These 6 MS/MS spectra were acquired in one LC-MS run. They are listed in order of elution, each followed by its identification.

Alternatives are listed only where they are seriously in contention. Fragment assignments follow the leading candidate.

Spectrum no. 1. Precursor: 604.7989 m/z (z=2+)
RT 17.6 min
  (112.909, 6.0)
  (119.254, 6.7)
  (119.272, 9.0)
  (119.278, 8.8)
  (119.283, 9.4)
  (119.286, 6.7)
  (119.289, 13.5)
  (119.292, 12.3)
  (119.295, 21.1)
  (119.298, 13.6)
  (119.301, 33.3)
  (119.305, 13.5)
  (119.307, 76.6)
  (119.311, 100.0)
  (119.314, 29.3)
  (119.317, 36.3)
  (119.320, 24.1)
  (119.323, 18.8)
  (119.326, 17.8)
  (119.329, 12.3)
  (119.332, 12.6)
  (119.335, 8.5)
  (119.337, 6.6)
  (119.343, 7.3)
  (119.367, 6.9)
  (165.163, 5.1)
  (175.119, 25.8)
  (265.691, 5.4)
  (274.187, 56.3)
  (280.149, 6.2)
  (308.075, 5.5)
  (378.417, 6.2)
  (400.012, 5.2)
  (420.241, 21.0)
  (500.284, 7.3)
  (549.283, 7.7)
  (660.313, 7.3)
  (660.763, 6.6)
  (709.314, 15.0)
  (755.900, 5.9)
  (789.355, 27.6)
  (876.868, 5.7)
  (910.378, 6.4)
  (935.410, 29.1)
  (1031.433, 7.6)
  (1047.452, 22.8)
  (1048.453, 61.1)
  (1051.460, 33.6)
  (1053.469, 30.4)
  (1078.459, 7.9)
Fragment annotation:
mz,ion
175.119,y1 +R
274.187,y2 +V
500.284,y4 +PE
660.313,y5 +C(cam)
789.355,y6 +E
420.241,b1 +(tmtpro)-D
549.283,b2 +E
709.314,b3 +C(cam)
935.410,b5 +PE
Candidate peptides:
1) (tmtpro)-DEC(cam)PEVR, 98%
Modifications: a TMTpro tag on the N-terminus and carbamidomethylation on C3 | Elemental formula: C43[13C]7H82N12[15N]2O18S | Backbone bonds with an ion: 5 of 6 | Order not fixed by the main ion series: P4-E5

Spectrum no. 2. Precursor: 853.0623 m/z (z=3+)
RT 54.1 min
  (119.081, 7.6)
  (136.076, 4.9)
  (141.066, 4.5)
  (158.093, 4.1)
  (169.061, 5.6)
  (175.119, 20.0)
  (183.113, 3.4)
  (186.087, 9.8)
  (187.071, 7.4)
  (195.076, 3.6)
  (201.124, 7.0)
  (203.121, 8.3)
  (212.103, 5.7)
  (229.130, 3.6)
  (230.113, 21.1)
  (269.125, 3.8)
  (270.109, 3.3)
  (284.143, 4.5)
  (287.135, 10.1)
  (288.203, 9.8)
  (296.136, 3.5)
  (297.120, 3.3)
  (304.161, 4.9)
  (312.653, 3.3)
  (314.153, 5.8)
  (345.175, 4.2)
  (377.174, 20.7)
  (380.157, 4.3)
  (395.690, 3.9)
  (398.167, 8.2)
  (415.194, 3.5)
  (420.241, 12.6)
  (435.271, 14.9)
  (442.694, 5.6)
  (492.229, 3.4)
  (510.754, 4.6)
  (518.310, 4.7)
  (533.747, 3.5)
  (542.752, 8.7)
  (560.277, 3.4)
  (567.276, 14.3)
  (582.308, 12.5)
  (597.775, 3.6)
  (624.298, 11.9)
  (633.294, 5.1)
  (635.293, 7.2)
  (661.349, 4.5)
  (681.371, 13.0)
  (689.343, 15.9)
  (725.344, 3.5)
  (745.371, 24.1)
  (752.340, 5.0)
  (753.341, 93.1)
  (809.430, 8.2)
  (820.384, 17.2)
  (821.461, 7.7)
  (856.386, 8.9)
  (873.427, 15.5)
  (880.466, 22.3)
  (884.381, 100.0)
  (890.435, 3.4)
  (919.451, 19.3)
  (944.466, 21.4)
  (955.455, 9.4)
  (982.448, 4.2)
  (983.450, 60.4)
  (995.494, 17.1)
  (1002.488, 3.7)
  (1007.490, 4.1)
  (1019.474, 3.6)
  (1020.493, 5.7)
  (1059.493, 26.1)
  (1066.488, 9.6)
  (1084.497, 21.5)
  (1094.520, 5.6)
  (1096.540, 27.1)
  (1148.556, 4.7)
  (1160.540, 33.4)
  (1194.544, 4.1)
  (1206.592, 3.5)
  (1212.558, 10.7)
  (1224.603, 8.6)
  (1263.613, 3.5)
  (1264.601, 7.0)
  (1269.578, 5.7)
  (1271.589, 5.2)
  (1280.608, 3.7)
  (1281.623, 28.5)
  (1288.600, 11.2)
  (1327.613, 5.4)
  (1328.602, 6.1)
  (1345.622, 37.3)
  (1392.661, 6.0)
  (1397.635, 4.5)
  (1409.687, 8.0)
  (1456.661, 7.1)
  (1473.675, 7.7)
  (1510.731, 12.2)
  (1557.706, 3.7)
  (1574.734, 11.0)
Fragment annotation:
mz,ion
175.119,y1 +R
288.203,y2 +L
435.271,y3 +F
582.308,y4 +M(ox)
745.371,y5 +Y
873.427,y6 +Q
944.466,y7 +A
1059.493,y8 +D
1160.540,y9 +T
1288.600,y10 +Q
1345.622,y11 +G
1473.675,y12 +Q
1574.734,y13 +T
420.241,b1 +(tmtpro)-D
567.276,b2 +M(ox)
624.298,b3 +G
753.341,b4 +E
884.381,b5 +M
983.450,b6 +V
1084.497,b7 +T
1212.558,b8 +Q
1269.578,b9 +G
1397.635,b10 +Q
158.093,y1-NH3
518.310,y4-CH4SO
681.371,y5-CH4SO
809.430,y6-CH4SO
880.466,y7-CH4SO
995.494,y8-CH4SO
1096.540,y9-CH4SO
1224.603,y10-CH4SO
1281.623,y11-CH4SO
1327.613,y11-H2O
1328.602,y11-NH3
1409.687,y12-CH4SO
1456.661,y12-NH3
1510.731,y13-CH4SO
1557.706,y13-NH3
689.343,b4-CH4SO
820.384,b5-CH4SO
919.451,b6-CH4SO
1020.493,b7-CH4SO
1066.488,b7-H2O
1148.556,b8-CH4SO
1194.544,b8-H2O
725.344,a4
856.386,a5
955.455,a6
169.061,int GE-H2O
183.113,int VT-H2O
186.087,int QG
187.071,int GE
201.124,int VT
212.103,int TQ-H2O
230.113,int TQ
269.125,int TQG-H2O
287.135,int TQG
415.194,int TQGQ
136.076,immonium Y
Candidate peptides:
1) (tmtpro)-DM(ox)GEMVTQGQTDAQYM(ox)FLR, 99%
Modifications: a TMTpro tag on the N-terminus, oxidation on M2 and oxidation on M16 | Elemental formula: C101[13C]7H170N26[15N]2O37S3 | Backbone bonds with an ion: 18 of 18 | Order not fixed by the main ion series: none

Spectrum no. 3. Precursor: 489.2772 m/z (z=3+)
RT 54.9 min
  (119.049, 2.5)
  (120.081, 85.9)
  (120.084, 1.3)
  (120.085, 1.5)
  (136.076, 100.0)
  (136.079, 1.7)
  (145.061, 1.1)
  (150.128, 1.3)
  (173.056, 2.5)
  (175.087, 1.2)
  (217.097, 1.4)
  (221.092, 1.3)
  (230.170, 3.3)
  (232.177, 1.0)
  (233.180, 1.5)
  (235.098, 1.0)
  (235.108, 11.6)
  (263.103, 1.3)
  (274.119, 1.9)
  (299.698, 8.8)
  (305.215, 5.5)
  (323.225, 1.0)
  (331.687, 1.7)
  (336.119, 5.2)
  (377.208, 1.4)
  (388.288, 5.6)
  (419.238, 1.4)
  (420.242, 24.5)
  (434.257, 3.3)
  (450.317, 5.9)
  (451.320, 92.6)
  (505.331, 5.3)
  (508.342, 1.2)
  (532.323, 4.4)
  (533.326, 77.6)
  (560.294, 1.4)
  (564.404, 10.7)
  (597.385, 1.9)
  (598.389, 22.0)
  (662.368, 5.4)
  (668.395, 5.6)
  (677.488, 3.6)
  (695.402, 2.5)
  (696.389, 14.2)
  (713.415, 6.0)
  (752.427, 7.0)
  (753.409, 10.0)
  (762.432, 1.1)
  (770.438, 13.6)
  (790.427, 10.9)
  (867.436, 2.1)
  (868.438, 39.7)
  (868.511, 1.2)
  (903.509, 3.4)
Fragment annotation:
mz,ion
451.320,y1 +K(tmtpro)
598.389,y2 +F
299.698,y2 2+
713.415,y3 +D
770.438,y4 +G
420.242,b1 +(tmtpro)-D
533.326,b2 +L
696.389,b3 +Y
753.409,b4 +G
868.438,b5 +D
695.402,y3-H2O
752.427,y4-H2O
377.208,y4-NH3 2+
505.331,a2
668.395,a3
145.061,int GD-CO
173.056,int GD
221.092,int YG
235.108,int DF-CO
263.103,int DF
336.119,int YGD
120.081,immonium F
136.076,immonium Y
305.215,tag ion
Candidate peptides:
1) (tmtpro)-DLYGDFK(tmtpro), 99%
Modifications: a TMTpro tag on the N-terminus and a TMTpro tag on K7 | Elemental formula: C56[13C]14H106N10[15N]4O19 | Backbone bonds with an ion: 6 of 6 | Order not fixed by the main ion series: none

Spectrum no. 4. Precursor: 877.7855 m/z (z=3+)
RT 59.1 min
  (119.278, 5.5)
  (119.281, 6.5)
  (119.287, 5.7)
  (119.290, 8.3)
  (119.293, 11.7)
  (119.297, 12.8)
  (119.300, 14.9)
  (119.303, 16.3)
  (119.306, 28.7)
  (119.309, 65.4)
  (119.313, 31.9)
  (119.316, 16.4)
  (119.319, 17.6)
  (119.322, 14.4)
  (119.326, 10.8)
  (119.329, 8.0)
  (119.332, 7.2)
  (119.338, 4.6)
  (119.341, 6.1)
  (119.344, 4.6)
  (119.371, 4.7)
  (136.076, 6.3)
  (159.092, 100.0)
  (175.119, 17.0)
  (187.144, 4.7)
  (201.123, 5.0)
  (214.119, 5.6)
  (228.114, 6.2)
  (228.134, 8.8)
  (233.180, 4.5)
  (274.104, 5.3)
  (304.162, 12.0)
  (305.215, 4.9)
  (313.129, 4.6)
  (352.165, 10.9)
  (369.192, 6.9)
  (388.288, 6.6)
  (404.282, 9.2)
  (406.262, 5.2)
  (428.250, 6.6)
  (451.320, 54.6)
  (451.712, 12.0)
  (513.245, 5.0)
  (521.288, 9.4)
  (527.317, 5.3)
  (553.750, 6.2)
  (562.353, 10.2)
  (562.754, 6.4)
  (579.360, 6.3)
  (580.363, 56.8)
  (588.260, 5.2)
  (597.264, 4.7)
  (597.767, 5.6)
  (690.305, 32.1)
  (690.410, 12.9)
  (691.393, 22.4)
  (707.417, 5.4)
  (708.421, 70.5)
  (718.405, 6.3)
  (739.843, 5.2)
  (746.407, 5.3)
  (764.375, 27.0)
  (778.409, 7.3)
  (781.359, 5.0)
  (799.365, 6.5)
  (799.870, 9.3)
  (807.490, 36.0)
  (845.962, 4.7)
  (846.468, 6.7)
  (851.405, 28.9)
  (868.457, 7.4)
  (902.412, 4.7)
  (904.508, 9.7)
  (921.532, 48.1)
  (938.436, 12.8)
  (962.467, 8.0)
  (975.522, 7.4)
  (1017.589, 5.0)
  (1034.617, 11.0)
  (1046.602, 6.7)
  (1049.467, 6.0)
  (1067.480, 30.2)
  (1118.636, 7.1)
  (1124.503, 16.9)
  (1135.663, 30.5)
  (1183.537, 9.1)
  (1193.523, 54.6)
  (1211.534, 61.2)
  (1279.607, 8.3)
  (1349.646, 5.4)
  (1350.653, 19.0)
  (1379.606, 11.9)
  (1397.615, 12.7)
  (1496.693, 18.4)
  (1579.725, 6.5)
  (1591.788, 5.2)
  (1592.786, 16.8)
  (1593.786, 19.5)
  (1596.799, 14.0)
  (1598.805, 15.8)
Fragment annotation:
mz,ion
451.320,y1 +K(tmtpro)
580.363,y2 +E
708.421,y3 +Q
807.490,y4 +V
921.532,y5 +N
1034.617,y6 +L
1135.663,y7 +T
406.262,b1 +(tmtpro)-T
521.288,b2 +D
764.375,b4 +NE
851.405,b5 +S
938.436,b6 +S
1067.480,b7 +E
1124.503,b8 +G
1211.534,b9 +S
1397.615,b10 +W
1496.693,b11 +V
562.353,y2-H2O
690.410,y3-H2O
691.393,y3-NH3
904.508,y5-NH3
1017.589,y6-NH3
1118.636,y7-NH3
1049.467,b7-H2O
1193.523,b9-H2O
1379.606,b10-H2O
1579.725,b12-H2O
1183.537,a9
201.123,int VT
214.119,int NV
228.134,int LN
274.104,int SEG
428.250,int VTLN
159.092,immonium W
305.215,tag ion
Candidate peptides:
1) (tmtpro)-TDNESSEGSWVTLNVQEK(tmtpro), 99%
Modifications: a TMTpro tag on the N-terminus and a TMTpro tag on K18 | Elemental formula: C100[13C]14H181N25[15N]4O41 | Backbone bonds with an ion: 16 of 17 | Order not fixed by the main ion series: N3-E4

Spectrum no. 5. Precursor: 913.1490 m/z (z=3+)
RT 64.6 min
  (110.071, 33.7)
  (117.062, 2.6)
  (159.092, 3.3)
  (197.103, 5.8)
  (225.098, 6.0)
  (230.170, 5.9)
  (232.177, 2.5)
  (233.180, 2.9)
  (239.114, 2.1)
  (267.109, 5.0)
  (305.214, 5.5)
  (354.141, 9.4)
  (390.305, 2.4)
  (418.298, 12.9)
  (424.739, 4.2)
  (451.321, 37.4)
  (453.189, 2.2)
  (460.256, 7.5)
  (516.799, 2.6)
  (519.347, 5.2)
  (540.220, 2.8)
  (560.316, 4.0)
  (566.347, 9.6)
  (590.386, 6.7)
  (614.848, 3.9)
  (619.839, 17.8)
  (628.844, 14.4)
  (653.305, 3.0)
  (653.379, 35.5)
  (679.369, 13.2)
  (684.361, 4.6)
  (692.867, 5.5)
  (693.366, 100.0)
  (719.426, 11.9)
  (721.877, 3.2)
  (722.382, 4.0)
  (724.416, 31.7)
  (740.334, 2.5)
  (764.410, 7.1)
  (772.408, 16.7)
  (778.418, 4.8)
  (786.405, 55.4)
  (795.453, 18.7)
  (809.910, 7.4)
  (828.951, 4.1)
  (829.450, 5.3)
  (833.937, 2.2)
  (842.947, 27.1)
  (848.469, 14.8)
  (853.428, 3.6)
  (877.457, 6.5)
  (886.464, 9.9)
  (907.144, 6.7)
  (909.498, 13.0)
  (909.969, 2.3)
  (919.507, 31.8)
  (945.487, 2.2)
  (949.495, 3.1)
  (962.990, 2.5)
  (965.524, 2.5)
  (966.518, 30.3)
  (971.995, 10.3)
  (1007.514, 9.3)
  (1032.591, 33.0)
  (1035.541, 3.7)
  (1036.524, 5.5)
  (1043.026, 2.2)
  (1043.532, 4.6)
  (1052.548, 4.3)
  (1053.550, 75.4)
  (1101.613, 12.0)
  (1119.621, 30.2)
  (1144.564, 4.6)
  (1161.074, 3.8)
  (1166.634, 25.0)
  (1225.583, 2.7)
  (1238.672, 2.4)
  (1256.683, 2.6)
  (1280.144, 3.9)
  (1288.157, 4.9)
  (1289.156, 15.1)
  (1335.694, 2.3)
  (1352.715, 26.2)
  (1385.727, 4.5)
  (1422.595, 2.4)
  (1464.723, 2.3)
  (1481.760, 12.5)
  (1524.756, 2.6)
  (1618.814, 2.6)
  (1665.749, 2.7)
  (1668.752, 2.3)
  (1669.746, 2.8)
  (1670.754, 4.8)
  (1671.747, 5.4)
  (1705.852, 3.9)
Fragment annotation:
mz,ion
451.321,y1 +K(tmtpro)
566.347,y2 +D
653.379,y3 +S
724.416,y4 +A
795.453,y5 +A
909.498,y6 +N
966.518,y7 +G
1053.550,y8 +S
1166.634,y9 +I
1352.715,y10 +W
1481.760,y11 +E
1618.814,y12 +H
809.910,y12 2+
1705.852,y13 +S
853.428,y13 2+
909.969,y14 2+ +I
945.487,y15 2+ +A
418.298,b1 +(tmtpro)-I
519.347,b2 +T
590.386,b3 +A
719.426,b4 +E
848.469,b5 +E
919.507,b6 +A
1032.591,b7 +I
1119.621,b8 +S
1256.683,b9 +H
628.844,b9 2+
1385.727,b10 +E
693.366,b10 2+
786.405,b11 2+ +W
842.947,b12 2+ +I
886.464,b13 2+ +S
971.995,b15 2+ +GN
1007.514,b16 2+ +A
1043.026,b17 2+ +A
949.495,y7-NH3
1035.541,y8-H2O
1036.524,y8-NH3
1335.694,y10-NH3
1464.723,y11-NH3
1101.613,b8-H2O
1238.672,b9-H2O
619.839,b9-H2O 2+
684.361,b10-H2O 2+
833.937,b12-H2O 2+
877.457,b13-H2O 2+
962.990,b15-H2O 2+
390.305,a1
907.144,prec-H2O 3+
197.103,int SH-CO
225.098,int SH
239.114,int HE-CO
267.109,int HE
354.141,int SHE
453.189,int HEW
540.220,int SHEW
110.071,immonium H
159.092,immonium W
305.214,tag ion
1043.532,b17 2+ isotope
Candidate peptides:
1) (tmtpro)-ITAEEAISHEWISGNAASDK(tmtpro), 99%
Modifications: a TMTpro tag on the N-terminus and a TMTpro tag on K20 | Elemental formula: C107[13C]14H191N27[15N]4O40 | Backbone bonds with an ion: 19 of 19 | Order not fixed by the main ion series: none

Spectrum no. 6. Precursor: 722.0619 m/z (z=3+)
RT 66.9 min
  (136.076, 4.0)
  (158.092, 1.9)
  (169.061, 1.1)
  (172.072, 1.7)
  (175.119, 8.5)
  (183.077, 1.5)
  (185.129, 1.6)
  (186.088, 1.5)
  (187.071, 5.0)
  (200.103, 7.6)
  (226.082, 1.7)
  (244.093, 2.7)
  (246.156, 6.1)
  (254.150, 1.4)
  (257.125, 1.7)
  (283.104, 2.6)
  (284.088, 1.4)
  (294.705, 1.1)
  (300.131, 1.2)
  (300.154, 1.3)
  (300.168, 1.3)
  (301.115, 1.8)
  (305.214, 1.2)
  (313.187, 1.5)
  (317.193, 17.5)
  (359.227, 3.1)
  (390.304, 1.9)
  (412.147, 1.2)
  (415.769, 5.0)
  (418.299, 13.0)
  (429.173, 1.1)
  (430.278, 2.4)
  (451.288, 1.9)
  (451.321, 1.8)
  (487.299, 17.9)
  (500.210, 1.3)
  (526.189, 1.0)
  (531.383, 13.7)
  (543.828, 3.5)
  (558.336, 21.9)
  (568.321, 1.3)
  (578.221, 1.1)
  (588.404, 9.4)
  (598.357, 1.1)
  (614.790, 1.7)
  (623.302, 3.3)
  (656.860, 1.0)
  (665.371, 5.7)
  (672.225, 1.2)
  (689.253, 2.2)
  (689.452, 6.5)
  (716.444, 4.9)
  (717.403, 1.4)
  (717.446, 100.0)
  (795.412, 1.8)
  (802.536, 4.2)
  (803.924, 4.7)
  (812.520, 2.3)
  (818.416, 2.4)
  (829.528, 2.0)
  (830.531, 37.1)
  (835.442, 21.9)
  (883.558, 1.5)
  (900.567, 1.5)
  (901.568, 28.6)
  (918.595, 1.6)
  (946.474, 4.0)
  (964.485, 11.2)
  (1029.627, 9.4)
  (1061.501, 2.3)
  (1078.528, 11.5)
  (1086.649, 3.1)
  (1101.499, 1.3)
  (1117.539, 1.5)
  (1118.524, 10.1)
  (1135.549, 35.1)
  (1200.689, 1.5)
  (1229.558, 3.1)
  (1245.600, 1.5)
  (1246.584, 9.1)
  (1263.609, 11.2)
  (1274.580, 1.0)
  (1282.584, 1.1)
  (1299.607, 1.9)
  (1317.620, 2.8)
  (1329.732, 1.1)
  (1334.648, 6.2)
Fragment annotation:
mz,ion
175.119,y1 +R
246.156,y2 +A
317.193,y3 +A
430.278,y4 +I
487.299,y5 +G
558.336,y6 +A
835.442,y8 +NY
964.485,y9 +E
1078.528,y10 +N
1135.549,y11 +G
1263.609,y12 +Q
1334.648,y13 +A
418.299,b1 +(tmtpro)-L
531.383,b2 +L
588.404,b3 +G
717.446,b4 +E
830.531,b5 +I
901.568,b6 +A
1029.627,b7 +Q
1086.649,b8 +G
1200.689,b9 +N
1329.732,b10 +E
158.092,y1-NH3
300.168,y3-NH3
818.416,y8-NH3
946.474,y9-H2O
1061.501,y10-NH3
1117.539,y11-H2O
1118.524,y11-NH3
1245.600,y12-H2O
1246.584,y12-NH3
623.302,y12-H2O 2+
1317.620,y13-NH3
812.520,b5-H2O
883.558,b6-H2O
390.304,a1
689.452,a4
802.536,a5
169.061,int GE-H2O
172.072,int GN
185.129,int IA
186.088,int QG
187.071,int GE
200.103,int AQ
226.082,int NE-H2O
244.093,int NE
257.125,int AQG
283.104,int GNE-H2O
300.131,int QGN
300.154,int LGE
301.115,int GNE
313.187,int IAQ
429.173,int QGNE
136.076,immonium Y
305.214,tag ion
Candidate peptides:
1) (tmtpro)-LLGEIAQGNENYAGIAAR, 99%
Modifications: a TMTpro tag on the N-terminus | Elemental formula: C88[13C]7H155N25[15N]2O30 | Backbone bonds with an ion: 16 of 17 | Order not fixed by the main ion series: N11-Y12

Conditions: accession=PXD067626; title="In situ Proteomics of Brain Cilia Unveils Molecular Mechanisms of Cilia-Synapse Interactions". Sample source (organism): Mus musculus. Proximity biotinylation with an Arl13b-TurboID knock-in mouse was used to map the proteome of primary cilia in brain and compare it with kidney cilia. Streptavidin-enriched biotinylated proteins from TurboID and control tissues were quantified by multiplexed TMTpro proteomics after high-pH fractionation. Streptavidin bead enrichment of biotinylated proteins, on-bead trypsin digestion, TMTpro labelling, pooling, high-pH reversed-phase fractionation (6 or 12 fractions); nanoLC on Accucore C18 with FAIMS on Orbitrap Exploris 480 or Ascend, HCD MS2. Sample details: extract: streptavidin-enriched biotinylated proteins. enzyme=trypsin. Fragmentation was done with HCD.